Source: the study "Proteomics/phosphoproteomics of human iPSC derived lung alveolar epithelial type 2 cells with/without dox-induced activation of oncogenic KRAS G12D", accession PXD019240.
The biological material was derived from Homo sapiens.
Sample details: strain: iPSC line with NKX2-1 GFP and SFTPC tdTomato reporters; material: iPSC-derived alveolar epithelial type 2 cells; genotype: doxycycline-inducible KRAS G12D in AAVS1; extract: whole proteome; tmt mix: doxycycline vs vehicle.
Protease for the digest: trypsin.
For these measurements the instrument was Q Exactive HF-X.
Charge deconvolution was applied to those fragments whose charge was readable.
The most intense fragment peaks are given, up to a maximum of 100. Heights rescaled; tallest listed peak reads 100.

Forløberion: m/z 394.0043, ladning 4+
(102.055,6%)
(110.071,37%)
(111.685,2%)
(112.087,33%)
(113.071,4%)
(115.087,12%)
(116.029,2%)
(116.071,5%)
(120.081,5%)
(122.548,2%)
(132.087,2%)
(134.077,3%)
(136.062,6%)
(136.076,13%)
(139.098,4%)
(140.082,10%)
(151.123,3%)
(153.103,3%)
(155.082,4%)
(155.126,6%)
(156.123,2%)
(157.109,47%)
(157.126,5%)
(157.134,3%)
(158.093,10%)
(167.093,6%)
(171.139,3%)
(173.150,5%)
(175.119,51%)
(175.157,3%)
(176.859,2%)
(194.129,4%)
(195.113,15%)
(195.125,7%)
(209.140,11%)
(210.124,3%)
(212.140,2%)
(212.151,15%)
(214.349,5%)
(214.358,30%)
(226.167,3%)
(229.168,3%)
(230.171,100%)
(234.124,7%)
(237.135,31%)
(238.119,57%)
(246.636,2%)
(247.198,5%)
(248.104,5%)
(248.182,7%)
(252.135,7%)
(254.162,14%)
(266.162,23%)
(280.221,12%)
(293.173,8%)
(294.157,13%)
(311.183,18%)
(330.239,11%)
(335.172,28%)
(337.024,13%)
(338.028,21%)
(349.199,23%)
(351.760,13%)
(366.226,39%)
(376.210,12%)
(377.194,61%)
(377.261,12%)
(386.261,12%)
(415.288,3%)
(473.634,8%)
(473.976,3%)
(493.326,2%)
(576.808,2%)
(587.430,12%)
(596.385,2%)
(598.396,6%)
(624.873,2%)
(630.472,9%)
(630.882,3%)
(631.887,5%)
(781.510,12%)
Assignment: [TMT6plex]-K[TMT6plex]GHPK[TMT6plex]YR (moderate, 80%)
Neutral mass: 1571.988 Da
Identified fragments:
| m/z | ion |
|---|---|
| 175.119 | y1 |
| 587.430 | b1 |
| 781.510 | b3 |
| 157.109 | y1-H2O |
| 158.093 | y1-NH3 |
| 110.071 | immonium H |
| 112.087 | immonium R-NH3 |
| 136.076 | immonium Y |
| 230.171 | tag ion |